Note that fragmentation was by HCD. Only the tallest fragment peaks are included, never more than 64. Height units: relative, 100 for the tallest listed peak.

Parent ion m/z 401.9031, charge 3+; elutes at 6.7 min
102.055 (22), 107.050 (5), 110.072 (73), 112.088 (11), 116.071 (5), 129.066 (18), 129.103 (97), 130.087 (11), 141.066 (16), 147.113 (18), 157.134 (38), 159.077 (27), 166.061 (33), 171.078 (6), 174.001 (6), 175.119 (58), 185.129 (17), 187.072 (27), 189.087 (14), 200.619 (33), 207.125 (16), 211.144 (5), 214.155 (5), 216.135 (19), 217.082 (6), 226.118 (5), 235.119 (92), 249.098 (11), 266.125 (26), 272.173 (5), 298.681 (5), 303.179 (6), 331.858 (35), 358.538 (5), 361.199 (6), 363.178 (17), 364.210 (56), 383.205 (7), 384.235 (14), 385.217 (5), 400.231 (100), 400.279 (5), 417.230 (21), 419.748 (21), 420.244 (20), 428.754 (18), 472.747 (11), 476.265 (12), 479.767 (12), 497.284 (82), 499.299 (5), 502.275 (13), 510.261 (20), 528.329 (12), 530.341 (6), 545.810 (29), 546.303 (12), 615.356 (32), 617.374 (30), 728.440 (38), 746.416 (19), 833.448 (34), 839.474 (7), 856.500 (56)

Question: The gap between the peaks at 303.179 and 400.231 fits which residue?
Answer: The gap comes to 97.052. The residue that fits is proline (P), residue mass 97.053.

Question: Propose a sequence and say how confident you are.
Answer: IPHQLSKPQR
Match confidence: near certain, 99%

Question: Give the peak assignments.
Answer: 110.072 -> imm(H) | 112.088 -> imm(R-NH3) | 175.119 -> y1 | 200.619 -> y3(2+) | 207.125 -> internal PH-CO | 211.144 -> b2 | 216.135 -> internal SK | 226.118 -> internal PQ | 235.119 -> internal PH | 266.125 -> internal HQ | 303.179 -> y2 | 331.858 -> y8(3+) | 363.178 -> internal PHQ | 364.210 -> y9(3+) | 383.205 -> y3-NH3 | 400.231 -> y3 | 419.748 -> y7-H2O(2+) | 420.244 -> y7-NH3(2+) | 428.754 -> y7(2+) | 476.265 -> b4 | 497.284 -> y8(2+) | 528.329 -> y4 | 545.810 -> y9(2+) | 615.356 -> y5 | 728.440 -> y6 | 839.474 -> y7-NH3 | 856.500 -> y7